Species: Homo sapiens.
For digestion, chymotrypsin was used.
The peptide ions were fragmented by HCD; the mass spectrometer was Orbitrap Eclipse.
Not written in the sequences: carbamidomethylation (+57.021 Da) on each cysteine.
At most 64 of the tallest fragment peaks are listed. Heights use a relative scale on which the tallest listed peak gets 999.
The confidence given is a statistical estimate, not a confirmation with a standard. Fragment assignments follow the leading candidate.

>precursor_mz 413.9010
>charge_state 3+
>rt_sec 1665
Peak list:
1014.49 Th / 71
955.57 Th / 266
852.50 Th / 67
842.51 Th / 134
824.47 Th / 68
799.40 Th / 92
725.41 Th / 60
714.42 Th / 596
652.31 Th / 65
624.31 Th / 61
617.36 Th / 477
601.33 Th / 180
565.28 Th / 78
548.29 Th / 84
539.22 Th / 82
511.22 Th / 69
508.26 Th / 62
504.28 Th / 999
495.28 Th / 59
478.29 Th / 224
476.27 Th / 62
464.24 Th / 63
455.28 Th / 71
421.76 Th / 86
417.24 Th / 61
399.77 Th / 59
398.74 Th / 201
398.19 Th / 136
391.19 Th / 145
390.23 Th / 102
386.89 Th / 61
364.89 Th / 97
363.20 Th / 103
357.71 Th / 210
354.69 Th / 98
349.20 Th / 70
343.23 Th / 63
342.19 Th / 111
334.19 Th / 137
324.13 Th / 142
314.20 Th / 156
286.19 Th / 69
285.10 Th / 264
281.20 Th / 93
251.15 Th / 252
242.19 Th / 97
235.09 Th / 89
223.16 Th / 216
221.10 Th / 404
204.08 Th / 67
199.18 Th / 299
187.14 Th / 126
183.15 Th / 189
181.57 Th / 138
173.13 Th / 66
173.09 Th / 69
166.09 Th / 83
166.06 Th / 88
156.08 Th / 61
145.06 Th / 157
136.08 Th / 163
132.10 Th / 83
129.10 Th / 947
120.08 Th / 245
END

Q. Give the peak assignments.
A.
132.10	y1
221.10	b2-CH4SO
285.10	b2
334.19	b3-CH4SO
349.20	y6-NH3 2+
357.71	y6 2+
364.89	y9 3+
398.19	b3
417.24	y3
421.76	y7 2+
504.28	y4
617.36	y5
714.42	y6
842.51	y7

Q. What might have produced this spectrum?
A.
1. M[Oxidation]HLKPISREL [99%]